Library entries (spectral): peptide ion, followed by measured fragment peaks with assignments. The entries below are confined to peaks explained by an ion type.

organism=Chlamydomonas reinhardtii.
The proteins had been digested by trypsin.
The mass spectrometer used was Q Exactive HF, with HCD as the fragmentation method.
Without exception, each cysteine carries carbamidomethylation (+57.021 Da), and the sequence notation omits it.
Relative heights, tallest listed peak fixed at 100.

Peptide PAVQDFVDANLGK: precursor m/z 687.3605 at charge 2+
101.071 | 10% "imm Q"; 120.081 | 19% "imm F"; 129.102 | 21% "y(1)-H2O"; 130.086 | 8% "y(1)-NH3"; 141.102 | 57% "a(2)"; 143.118 | 5% "int. AV-CO";
147.113 | 13% "y(1)"; 169.097 | 100% "b(2)"; 171.112 | 7% "int. AV"; 186.087 | 9% "int. AN"; 186.123 | 5% "y(2)-H2O"; 187.072 | 5% "int. DA";
204.134 | 29% "y(2)"; 228.134 | 8% "int. VQ"; 244.093 | 10% "int. QD"; 263.102 | 7% "int. DF"; 268.163 | 16% "b(3)"; 301.114 | 11% "int. DAN";
317.218 | 11% "y(3)"; 343.159 | 5% "int. VQD"; 391.161 | 9% "int. QDF"; 396.226 | 5% "b(4)"; 431.262 | 9% "y(4)"; 502.299 | 8% "y(5)";
511.251 | 6% "b(5)"; 544.768 | 6% "y(10)-H2O^2"; 617.325 | 9% "y(6)"; 716.393 | 4% "y(7)"
Certainty: confident

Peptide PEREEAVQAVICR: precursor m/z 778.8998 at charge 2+
112.087 | 16% "imm R-NH3"; 158.093 | 16% "y(1)-NH3"; 175.119 | 100% "y(1)"; 199.107 | 19% "a(2)"; 227.102 | 18% "b(2)"; 299.172 | 12% "int. AVQ";
318.123 | 14% "y(2)-NH3"; 383.203 | 14% "b(3)"; 470.231 | 11% "b(8)^2"; 665.847 | 11% "y(11)^2"; 712.335 | 11% "b(6)"; 916.488 | 14% "y(8)";
939.470 | 11% "b(8)"; 1045.556 | 14% "y(9)"; 1081.562 | 14% "a(10)"; 1109.565 | 13% "b(10)"; 1174.591 | 22% "y(10)"
Certainty: confident

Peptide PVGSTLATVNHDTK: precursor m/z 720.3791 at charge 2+
110.072 | 50% "imm H"; 129.102 | 26% "y(1)-H2O"; 130.087 | 20% "y(1)-NH3"; 147.113 | 19% "y(1)"; 169.133 | 100% "a(2)"; 197.128 | 29% "b(2)";
254.149 | 16% "b(3)"; 341.182 | 11% "b(4)"; 363.189 | 9% "y(3)"; 500.246 | 9% "y(4)"; 614.287 | 10% "y(5)"; 885.439 | 14% "y(8)"
Certainty: confident